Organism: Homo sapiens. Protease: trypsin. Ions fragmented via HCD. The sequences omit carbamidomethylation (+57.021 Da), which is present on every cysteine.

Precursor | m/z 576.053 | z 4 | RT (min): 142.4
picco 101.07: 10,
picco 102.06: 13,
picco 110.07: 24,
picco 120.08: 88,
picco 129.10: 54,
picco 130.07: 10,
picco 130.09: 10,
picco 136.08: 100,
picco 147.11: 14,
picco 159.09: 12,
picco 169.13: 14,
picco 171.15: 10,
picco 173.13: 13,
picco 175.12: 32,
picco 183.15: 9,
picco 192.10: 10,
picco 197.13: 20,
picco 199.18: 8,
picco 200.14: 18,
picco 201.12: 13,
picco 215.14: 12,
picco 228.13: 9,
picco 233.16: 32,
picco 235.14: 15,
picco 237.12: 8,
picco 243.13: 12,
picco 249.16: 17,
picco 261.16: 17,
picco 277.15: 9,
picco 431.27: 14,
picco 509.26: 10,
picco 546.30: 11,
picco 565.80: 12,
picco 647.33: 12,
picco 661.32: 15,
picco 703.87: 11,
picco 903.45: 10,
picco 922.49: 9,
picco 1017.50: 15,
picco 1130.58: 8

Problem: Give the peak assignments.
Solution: 175.12 = y1 +R, 431.27 = y3 +QK, 546.30 = y4 +D, 661.32 = y5 +D, 903.45 = y7 +NK, 1017.50 = y8 +N, 509.26 = y8^2+, 1130.58 = y9 +L, 565.80 = y9^2+, 647.33 = y10^2+ +Y, 703.87 = y11^2+ +L, 261.16 = b2 +FL, 233.16 = a2, 200.14 = int. LN-CO, 215.14 = int. LE-CO, 228.13 = int. LN, 243.13 = int. LE, 249.16 = int. LY-CO, 277.15 = int. LY, 101.07 = immonium Q, 102.06 = immonium E, 120.08 = immonium F, 136.08 = immonium Y

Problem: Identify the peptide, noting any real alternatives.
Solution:
- FLYTQLELYLNNKDDQKR (prob. 99%)

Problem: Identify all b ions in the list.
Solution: b2.

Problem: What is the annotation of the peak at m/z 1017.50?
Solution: That peak, m/z 1017.50, is y8: the last 8 residues (NNKDDQKR), charge 1+.